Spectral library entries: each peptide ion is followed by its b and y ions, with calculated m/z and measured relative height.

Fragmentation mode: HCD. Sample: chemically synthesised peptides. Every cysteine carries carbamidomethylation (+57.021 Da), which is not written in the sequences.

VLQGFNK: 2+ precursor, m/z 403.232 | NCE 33
147.113;42 <y1>
213.160;4 <b2>
261.156;100 <y2>
408.224;5 <y3>
465.246;14 <y4>
545.308;27 <b5>
593.304;9 <y5>
706.388;8 <y6>

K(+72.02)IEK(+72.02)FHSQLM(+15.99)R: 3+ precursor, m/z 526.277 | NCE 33
175.119;28 <y1>
314.207;19 <b2>
322.154;3 <y2>
394.198;20 <y6^2+>
435.238;9 <y3>
443.250;23 <b3>
464.250;3 <b6^2+>
467.732;16 <y7^2+>
563.297;11 <y4>
567.790;28 <y8^2+>
571.796;4 <b8^2+>
632.311;100 <y9^2+>
643.366;4 <b4>
650.329;46 <y5>
688.853;50 <y10^2+>
787.388;28 <y6>
934.456;23 <y7>

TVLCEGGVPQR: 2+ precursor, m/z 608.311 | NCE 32
175.119;100 <y1>
201.123;83 <b2>
303.178;17 <y2>
314.207;11 <b3>
400.230;30 <y3>
451.711;10 <y8^2+>
508.253;9 <y9^2+>
556.320;3 <y5>
613.342;28 <y6>
742.384;8 <y7>
902.415;48 <y8>
1015.499;41 <y9>

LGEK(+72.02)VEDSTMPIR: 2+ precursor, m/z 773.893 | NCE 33
171.113;12 <b2>
175.119;19 <y1>
288.203;16 <y2>
300.155;7 <b3>
385.256;36 <y3>
500.271;26 <b4>
516.296;10 <y4>
599.340;4 <b5>
617.344;8 <y5>
624.319;1 <y10^2+>
704.376;37 <y6>
728.383;2 <b6>
819.403;33 <y7>
930.441;9 <b8>
948.445;100 <y8>
1047.514;77 <y9>
1162.530;1 <b10>
1247.630;17 <y10>
1376.673;3 <y11>
1433.694;6 <y12>